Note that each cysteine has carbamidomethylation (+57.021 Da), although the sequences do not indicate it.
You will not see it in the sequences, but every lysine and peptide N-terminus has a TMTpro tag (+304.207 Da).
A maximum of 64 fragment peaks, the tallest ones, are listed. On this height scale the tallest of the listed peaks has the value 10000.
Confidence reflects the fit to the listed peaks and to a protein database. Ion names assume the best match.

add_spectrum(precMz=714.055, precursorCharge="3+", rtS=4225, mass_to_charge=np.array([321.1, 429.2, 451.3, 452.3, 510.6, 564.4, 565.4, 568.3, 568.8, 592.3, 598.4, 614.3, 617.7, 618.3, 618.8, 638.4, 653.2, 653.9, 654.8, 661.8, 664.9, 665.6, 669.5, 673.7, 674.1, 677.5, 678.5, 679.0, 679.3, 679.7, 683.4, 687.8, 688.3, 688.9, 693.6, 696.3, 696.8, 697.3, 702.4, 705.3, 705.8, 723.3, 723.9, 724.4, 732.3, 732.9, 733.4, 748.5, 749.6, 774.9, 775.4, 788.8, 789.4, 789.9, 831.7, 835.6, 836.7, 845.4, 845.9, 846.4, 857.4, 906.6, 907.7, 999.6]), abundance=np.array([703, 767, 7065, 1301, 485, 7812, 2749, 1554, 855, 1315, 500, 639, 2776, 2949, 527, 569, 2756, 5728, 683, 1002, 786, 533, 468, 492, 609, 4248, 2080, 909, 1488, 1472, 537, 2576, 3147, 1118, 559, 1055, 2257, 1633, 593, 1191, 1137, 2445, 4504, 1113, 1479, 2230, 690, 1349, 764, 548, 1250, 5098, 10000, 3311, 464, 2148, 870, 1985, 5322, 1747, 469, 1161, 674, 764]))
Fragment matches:
y1 451.3
y2 564.4
y3 677.5
y4 748.5
y5 835.6
y6 906.6
y11++ 775.4
b3 592.3
b5 857.4
b5++ 429.2
b7++ 568.3
b8++ 617.7
b9++ 653.2
b10++ 696.8
b11++ 732.3
b12++ 789.4
b13++ 845.4
b10-H2O++ 687.8
b11-H2O++ 723.3
y1 isotope 452.3
y2 isotope 565.4
y3 isotope 678.5
y4 isotope 749.6
y5 isotope 836.7
y6 isotope 907.7
Putative peptide: DGDQHYDVASALIK, 0.99
Calculated mass: 2139.1457 Da
Backbone bonds with an ion: 9 of 13
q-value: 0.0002
Neutral mass: 2139.143 Da
Order not shown by the fragments: D1-D3, Q4-H5, Y6-D7

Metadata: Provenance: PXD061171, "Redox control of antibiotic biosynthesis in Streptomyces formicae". The sample originates from Streptomyces formicae. Recorded for this sample: material: whole-cell biomass; medium: SFM agar; time: 5 days growth. The protease here was trypsin. Instrument and fragmentation method: Orbitrap Eclipse, CID. Fragment tolerance: 0.5 m/z.